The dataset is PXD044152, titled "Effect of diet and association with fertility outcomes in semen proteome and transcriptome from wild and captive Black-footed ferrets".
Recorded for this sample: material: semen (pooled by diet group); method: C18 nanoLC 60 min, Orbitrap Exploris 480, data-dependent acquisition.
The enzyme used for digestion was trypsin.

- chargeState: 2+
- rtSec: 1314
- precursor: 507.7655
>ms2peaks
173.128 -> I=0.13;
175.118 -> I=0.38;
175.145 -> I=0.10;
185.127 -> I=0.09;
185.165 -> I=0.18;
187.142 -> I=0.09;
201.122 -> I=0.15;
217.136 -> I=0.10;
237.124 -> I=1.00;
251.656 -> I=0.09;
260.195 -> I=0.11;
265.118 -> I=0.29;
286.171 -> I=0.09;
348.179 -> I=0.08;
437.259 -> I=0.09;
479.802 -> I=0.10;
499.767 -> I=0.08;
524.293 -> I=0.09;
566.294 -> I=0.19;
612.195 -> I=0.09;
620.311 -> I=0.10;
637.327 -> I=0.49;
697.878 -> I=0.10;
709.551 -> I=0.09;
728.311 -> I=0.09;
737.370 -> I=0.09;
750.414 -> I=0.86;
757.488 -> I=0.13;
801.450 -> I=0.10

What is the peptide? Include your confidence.
TYLAEYVR
Est. probability: 99%

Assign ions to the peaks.
y1 at 175.118 | int. LA at 185.127 | a2 at 237.124 | b2 at 265.118 | y4 at 566.294 | y5-NH3 at 620.311 | y5 at 637.327 | y6 at 750.414

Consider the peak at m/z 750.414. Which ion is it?
The signal at m/z 750.414 is annotated y6: the last 6 residues (LAEYVR), charge 1+.

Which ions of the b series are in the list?
b2.

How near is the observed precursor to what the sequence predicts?
The deviation from the calculated m/z of 507.7664 is -1.7 ppm.

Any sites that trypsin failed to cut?
No site was missed.